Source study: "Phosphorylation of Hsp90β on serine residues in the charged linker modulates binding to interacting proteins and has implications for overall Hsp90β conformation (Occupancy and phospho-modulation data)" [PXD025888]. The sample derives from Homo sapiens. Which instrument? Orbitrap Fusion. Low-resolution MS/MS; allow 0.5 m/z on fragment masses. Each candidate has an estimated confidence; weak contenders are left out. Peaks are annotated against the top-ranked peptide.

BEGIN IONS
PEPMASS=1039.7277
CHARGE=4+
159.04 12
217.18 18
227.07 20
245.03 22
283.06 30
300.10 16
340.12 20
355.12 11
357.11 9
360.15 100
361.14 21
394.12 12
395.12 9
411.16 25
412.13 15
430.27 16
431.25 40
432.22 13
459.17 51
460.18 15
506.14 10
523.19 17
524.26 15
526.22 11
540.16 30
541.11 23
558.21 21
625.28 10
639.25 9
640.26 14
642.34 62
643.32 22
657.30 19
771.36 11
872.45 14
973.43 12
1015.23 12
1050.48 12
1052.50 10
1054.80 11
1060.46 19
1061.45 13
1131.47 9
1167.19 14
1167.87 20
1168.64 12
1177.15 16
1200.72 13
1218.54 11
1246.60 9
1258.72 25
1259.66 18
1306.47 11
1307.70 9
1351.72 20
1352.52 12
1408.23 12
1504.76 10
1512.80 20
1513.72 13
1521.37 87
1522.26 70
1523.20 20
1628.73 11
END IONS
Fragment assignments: imm W (159.04) | y2 or b3-H2O (283.06) | b4-H2O (411.16) | y3 (430.27) | b5-H2O (540.16) | b5 (558.21) | y5-NH3 (625.28) | b6-H2O (639.25) | b6-NH3 (640.26) | y5 (642.34) | y5 13C (643.32) | b6 (657.30) | y6 (771.36) | y7 (872.45) | y8 (973.43) | y9 (1060.46) | y9 13C (1061.45) | y10 (1131.47) | y21++ (1177.15) | y11 (1218.54) | y22++ (1258.72) | y23++ (1351.72) | y24++ (1408.23) | y26++ (1521.37) | y28++ (1628.73)
Shortlist:
1) EGNQEVPFDVPELWYEDEK[+8.0142]HSLNSSSASTTEPDFQK[+8.0142], 99%
Molecular formula: C169[13C]12H263N41[15N]4O67; Bond coverage: 16 of 35; Measured neutral mass: 4154.882 Da; Residues whose order the peaks leave open: E1-E5, P7-F8, D9-V10, P11-E12, E16-S25, P32-D33, F34-K36